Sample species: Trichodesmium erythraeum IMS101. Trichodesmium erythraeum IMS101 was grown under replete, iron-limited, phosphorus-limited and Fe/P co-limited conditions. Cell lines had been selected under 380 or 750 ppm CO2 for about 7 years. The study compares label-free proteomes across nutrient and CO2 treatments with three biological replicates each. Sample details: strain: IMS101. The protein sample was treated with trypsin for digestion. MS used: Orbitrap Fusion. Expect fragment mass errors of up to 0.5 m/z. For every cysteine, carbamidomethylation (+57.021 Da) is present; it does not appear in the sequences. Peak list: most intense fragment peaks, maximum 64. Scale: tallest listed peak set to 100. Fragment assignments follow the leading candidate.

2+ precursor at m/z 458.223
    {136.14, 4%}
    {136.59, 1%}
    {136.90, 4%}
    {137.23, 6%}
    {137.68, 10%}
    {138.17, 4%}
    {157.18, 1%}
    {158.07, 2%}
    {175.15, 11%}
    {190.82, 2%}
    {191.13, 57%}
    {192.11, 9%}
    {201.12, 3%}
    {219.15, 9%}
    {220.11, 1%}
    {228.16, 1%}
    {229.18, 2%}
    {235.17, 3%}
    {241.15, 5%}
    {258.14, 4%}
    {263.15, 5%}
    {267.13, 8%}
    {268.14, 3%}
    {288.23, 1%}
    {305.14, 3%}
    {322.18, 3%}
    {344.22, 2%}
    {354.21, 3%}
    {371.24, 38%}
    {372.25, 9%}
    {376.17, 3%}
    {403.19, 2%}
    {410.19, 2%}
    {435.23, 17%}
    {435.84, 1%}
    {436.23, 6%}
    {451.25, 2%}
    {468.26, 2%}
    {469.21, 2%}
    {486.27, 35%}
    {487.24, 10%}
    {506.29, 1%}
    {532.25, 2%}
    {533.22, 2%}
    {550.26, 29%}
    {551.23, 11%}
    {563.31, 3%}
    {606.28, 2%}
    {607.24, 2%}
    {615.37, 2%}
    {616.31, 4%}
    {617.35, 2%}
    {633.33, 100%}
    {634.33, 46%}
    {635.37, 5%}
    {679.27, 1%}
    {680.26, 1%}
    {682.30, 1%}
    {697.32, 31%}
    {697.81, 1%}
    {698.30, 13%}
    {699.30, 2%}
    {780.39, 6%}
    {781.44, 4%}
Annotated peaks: 175.15 y1 +R, 322.18 y2 +M(+15.99), 435.23 y3 +L, 550.26 y4 +D, 697.32 y5 +F, 219.15 b2 +AF, 305.14 y2-NH3, 201.12 b2-H2O, 191.13 a2, 551.23 y4 13C
Sequence: AFFDLM(+15.99)R
Estimated probability: 0.99
Other candidates: nothing close
Modified residues: oxidation on M6
Calculated monoisotopic mass: 914.4320 Da
Intensity explained: 31%
Backbone bonds with an ion: 5 of 6
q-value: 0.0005
Measured neutral mass: 914.431 Da